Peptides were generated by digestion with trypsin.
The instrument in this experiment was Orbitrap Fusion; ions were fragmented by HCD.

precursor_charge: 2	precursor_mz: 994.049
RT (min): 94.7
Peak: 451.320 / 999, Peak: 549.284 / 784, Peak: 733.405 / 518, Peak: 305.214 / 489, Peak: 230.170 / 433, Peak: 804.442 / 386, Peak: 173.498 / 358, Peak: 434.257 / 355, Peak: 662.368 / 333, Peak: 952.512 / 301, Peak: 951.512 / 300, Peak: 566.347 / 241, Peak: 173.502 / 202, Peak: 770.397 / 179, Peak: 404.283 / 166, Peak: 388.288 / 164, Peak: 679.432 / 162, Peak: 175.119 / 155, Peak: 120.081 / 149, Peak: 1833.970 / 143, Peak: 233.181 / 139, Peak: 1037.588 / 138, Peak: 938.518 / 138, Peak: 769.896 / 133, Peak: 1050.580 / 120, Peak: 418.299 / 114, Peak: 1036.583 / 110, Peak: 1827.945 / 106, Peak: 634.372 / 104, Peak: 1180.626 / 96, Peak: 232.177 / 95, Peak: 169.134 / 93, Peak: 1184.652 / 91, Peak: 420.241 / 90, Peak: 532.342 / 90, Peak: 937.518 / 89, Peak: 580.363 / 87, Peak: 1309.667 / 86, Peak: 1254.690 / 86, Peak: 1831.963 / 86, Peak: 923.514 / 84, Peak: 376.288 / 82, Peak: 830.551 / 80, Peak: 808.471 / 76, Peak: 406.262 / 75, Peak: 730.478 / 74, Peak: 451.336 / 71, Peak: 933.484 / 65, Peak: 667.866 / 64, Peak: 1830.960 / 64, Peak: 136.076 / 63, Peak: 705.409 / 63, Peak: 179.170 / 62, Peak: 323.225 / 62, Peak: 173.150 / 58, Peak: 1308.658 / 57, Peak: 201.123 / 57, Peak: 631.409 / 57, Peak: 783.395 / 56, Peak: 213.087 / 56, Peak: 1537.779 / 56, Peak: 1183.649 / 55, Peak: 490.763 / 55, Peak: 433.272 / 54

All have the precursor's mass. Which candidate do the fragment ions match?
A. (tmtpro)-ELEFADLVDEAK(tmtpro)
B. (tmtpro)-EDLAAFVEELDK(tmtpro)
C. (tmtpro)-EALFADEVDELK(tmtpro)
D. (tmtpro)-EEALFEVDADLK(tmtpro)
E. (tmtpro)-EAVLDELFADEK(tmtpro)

B, sequence (tmtpro)-EDLAAFVEELDK(tmtpro). Matched b and y ions per candidate: 2 for A, 16 for B, 5 for C, 4 for D and 3 for E.

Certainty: 99%
Labelled peaks:
  451.320 y1
  566.347 y2
  679.432 y3
  808.471 y4
  937.518 y5
  1036.583 y6
  1183.649 y7
  1254.690 y8
  434.257 b1
  549.284 b2
  662.368 b3
  733.405 b4
  804.442 b5
  951.512 b6
  1050.580 b7
  1308.658 b9
  406.262 a1
  634.372 a3
  705.409 a4
  923.514 a6
  120.081 immonium F
  305.214 cleaved tag
  952.512 b6 iso1
  1037.588 y6 iso1
  1309.667 b9 iso1